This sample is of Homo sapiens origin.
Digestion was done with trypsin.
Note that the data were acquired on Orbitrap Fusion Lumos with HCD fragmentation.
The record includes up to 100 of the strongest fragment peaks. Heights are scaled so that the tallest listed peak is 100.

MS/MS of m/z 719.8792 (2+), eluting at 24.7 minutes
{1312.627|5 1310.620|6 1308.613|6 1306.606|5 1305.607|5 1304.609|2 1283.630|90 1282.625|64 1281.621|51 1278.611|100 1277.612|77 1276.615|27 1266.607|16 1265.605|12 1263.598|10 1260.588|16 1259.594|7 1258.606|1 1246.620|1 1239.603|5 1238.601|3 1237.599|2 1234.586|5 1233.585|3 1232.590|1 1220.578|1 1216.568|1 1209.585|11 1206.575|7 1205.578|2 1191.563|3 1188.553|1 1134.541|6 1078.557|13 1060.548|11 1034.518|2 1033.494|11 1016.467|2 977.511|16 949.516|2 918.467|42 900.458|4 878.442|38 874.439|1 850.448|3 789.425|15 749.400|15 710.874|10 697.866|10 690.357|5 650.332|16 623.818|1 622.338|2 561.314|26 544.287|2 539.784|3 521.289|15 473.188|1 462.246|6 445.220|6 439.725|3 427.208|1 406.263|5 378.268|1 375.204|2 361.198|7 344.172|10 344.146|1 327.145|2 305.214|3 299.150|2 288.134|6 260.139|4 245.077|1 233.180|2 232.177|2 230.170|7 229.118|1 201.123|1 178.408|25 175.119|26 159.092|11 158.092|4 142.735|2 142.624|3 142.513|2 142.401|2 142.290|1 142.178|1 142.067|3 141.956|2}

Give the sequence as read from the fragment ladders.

Precursor m/z = 719.8792, charge = 2+, neutral mass = 1437.744 Da.

Here is the y series, read from the C-terminus and starting from water plus a proton (19.018):
y1 175.119: +156.101 = R
y2 361.198: +186.079 = W
y3 462.246: +101.048 = T
y4 561.314: +99.068 = V
y5 690.357: +129.043 = E
y6 789.425: +99.068 = V
y7 918.467: +129.042 = E
y8 1033.494: +115.027 = D
Last y ion to whole peptide (MH+): 405.26 = T with the terminal +304.21

b ladder from the N-terminus, baseline proton = 1.007:
b1 406.263: +405.256 = T with the terminal +304.21
b2 521.289: +115.026 = D
b3 650.332: +129.043 = E
b4 749.400: +99.068 = V
b5 878.442: +129.042 = E
b6 977.511: +99.069 = V
b7 1078.557: +101.046 = T
What remains between the final b ion and the whole peptide (MH+, less water)? 342.18 = tentatively R + W, order unknown

Result: (tmtpro)-TDEVEVTWR, 1437.742 Da (calculated).

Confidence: 0.99
Peak assignments:
  175.119 y1
  361.198 y2
  462.246 y3
  561.314 y4
  690.357 y5
  789.425 y6
  918.467 y7
  1033.494 y8
  406.263 b1
  521.289 b2
  650.332 b3
  749.400 b4
  878.442 b5
  977.511 b6
  1078.557 b7
  158.092 y1-NH3
  344.172 y2-NH3
  445.220 y3-NH3
  544.287 y4-NH3
  900.458 y7-H2O
  1016.467 y8-NH3
  1060.548 b7-H2O
  1246.620 b8-H2O
  378.268 a1
  622.338 a3
  850.448 a5
  949.516 a6
  710.874 prec-H2O^2
  344.146 int DEV
  473.188 int DEVE
  159.092 imm(W)
  305.214 tag ion